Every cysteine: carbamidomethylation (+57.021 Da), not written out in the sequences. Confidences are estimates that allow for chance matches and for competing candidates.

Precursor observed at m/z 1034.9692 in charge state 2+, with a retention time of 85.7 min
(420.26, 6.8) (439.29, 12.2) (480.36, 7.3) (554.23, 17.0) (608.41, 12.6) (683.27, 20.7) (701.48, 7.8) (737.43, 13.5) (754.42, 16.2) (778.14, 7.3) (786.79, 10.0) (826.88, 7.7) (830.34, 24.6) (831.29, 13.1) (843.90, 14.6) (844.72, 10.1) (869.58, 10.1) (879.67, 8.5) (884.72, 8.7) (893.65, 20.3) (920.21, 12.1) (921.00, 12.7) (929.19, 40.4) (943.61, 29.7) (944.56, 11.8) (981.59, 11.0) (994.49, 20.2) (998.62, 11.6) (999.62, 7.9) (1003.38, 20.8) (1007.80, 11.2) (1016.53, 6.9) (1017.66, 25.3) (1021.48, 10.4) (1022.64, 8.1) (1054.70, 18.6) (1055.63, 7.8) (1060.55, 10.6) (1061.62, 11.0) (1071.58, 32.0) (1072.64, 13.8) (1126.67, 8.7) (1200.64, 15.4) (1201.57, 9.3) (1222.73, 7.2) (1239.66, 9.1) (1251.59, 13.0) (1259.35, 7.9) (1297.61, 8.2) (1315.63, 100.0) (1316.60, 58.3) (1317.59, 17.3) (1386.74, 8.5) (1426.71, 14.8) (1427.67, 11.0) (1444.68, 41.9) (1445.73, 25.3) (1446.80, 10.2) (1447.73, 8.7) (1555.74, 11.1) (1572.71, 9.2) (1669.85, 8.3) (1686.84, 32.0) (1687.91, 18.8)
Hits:
#1 VLAVNQEN(+0.98)EQLM(+15.99)EDYEK, probability 0.98
Modifications: deamidation on N8 and oxidation on M12 | Molecular formula: C87H137N21O35S | Share of listed intensity explained: 71% | Cleavages seen: 13 of 16 | Species: Homo sapiens | Precursor neutral mass: 2067.924 Da
Peak assignments: 439.29 = y3; 554.23 = y4; 683.27 = y5; 830.34 = y6; 943.61 = y7; 1071.58 = y8; 1200.64 = y9; 1315.63 = y10; 1444.68 = y11; 1572.71 = y12; 1686.84 = y13; 843.90 = y13++; 893.65 = y14++; 929.19 = y15++; 754.42 = b7; 869.58 = b8; 998.62 = b9; 1126.67 = b10; 1239.66 = b11; 1386.74 = b12; 1297.61 = y10-H2O; 1426.71 = y11-H2O; 1555.74 = y12-NH3; 778.14 = y12-H2O++; 480.36 = b5-NH3; 608.41 = b6-NH3; 737.43 = b7-NH3; 981.59 = b9-NH3; 1222.73 = b11-NH3; 831.29 = y6 13C; 944.56 = y7 13C; 999.62 = b9 13C; 1072.64 = y8 13C; 1201.57 = y9 13C; 1316.60 = y10 13C; 1427.67 = y11-H2O 13C; 1445.73 = y11 13C; 1687.91 = y13 13C

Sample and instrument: This sample is of Homo sapiens origin. The sample: material: carotid atherosclerotic plaque tissue; clinical group: carotid atherosclerosis; method: SDS-PAGE in-gel tryptic digest, label-free LC-MS/MS; fraction: gel band 5. The protease here was trypsin. Spectra were acquired by CID fragmentation. Low-resolution MS/MS; allow 0.5 m/z on fragment masses.